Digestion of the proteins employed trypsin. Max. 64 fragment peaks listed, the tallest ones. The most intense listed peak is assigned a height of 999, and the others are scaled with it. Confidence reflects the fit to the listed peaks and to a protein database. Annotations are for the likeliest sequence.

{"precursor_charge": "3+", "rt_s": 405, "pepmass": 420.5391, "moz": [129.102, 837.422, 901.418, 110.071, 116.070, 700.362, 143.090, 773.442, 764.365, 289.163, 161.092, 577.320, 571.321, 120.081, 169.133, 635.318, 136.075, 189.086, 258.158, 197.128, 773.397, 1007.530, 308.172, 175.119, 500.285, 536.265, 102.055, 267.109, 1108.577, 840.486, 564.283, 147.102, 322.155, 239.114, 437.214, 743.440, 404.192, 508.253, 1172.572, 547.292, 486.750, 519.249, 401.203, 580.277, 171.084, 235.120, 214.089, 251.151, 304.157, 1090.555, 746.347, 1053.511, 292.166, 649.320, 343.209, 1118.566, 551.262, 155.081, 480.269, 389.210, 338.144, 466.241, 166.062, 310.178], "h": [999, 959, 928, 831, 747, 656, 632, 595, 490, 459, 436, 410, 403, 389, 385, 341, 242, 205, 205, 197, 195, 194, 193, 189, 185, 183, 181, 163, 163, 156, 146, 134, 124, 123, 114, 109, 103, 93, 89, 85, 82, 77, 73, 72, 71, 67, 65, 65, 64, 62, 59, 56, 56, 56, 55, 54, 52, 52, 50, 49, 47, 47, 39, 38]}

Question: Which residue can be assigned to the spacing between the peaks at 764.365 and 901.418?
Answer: Gap: 137.053 | Match: histidine (H) | Residue mass: 137.059

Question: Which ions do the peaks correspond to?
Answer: 175.119 y1 | 322.155 y2 | 564.283 y4 | 635.318 y5 | 764.365 y6 | 901.418 y7 | 536.265 y9²⁺ | 1172.572 y10 | 189.086 b2 | 258.158 y2-CH4SO | 500.285 y4-CH4SO | 571.321 y5-CH4SO | 700.362 y6-CH4SO | 746.347 y6-H2O | 837.422 y7-CH4SO | 1007.530 y9-CH4SO | 1053.511 y9-H2O | 1108.577 y10-CH4SO | 161.092 a2 | 308.172 internal-GIH | 338.144 internal-HEA | 437.214 internal-GIHE | 102.055 E immonium | 110.071 H immonium

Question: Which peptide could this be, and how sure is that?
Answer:
1. STGIHEALEM(ox)R (secure, 99%)

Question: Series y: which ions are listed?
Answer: y1, y2, y4, y5, y6, y7, y9 and y10.